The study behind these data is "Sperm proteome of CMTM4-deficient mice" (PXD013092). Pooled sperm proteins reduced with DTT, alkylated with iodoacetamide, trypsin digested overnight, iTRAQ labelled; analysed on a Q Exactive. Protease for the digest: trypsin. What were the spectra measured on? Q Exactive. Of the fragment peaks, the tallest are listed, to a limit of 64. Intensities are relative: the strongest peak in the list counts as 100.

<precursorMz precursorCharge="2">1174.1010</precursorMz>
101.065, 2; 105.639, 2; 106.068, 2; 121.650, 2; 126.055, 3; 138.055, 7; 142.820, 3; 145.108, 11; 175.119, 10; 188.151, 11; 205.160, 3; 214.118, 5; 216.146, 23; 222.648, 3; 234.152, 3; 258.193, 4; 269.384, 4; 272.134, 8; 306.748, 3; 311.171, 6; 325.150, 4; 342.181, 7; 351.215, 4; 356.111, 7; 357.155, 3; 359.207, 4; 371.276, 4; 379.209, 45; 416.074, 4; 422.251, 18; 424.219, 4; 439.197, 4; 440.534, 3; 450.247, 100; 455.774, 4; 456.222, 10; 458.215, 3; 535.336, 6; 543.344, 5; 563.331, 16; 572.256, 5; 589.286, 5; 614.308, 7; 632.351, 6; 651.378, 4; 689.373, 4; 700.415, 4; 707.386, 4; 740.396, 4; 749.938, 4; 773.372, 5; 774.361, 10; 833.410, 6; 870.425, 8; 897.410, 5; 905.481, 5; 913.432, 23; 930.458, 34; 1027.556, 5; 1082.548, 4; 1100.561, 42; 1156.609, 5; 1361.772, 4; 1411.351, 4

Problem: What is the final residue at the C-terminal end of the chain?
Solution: It is arginine (R).

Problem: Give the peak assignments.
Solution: 145.11: intact tag | 175.12: y1+ | 188.15: a1+ | 216.15: b1+ | 272.13: y2-NH3+ | 342.18: int. PPF | 351.22: a2+ | 379.21: b2+ | 422.25: a3+ | 450.25: b3+ | 456.22: int. PPFN | 458.22: y3-NH3+ | 535.34: a4+ | 563.33: b4+ | 572.26: y4-NH3+ | 589.29: y4+ | 632.35: b5-H2O+ | 689.37: b6-H2O+ | 707.39: b6+ | 833.41: y6+ | 905.48: b8+ | 913.43: y7-NH3+ | 930.46: y7+ | 1100.56: y9+

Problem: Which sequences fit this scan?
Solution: (+144.10)-AYAISGPTVQDGLPPFNWNR
ID confidence: confident

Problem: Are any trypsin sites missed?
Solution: No missed sites.